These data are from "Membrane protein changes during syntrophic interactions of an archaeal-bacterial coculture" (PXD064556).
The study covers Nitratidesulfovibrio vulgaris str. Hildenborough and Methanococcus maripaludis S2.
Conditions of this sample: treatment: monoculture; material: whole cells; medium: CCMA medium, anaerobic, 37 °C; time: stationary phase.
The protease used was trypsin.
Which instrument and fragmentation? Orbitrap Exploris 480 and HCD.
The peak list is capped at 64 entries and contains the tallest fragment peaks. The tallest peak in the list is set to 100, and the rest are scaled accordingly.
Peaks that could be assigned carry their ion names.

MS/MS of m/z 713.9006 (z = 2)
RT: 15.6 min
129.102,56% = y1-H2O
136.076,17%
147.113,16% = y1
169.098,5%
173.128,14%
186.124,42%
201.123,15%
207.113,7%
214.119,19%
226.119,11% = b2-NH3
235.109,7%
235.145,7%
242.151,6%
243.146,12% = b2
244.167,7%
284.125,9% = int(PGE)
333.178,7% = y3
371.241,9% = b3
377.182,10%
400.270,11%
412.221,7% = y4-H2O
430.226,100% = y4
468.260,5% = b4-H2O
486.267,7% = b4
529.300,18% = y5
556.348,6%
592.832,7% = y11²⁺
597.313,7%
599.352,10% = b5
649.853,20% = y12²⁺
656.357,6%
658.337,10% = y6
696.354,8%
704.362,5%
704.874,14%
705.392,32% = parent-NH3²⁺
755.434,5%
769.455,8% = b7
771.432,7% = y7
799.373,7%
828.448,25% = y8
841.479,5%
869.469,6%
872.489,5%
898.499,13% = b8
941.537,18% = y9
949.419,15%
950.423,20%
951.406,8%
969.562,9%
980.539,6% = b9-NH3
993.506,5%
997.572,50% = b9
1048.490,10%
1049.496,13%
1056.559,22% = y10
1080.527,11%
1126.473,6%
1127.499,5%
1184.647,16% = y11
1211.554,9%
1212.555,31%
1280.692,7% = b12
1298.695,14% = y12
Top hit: KNKDLGIEVPGEK 99%
Modified residues: none; Monoisotopic mass: 1425.7827 Da; Matched intensity: 58%; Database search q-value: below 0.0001; Source protein: Thiamine thiazole synthase (thi4, Q6LXJ8); Organism: Methanococcus maripaludis; Measured neutral mass: 1425.787 Da; Residues the ladder does not order: G11-E12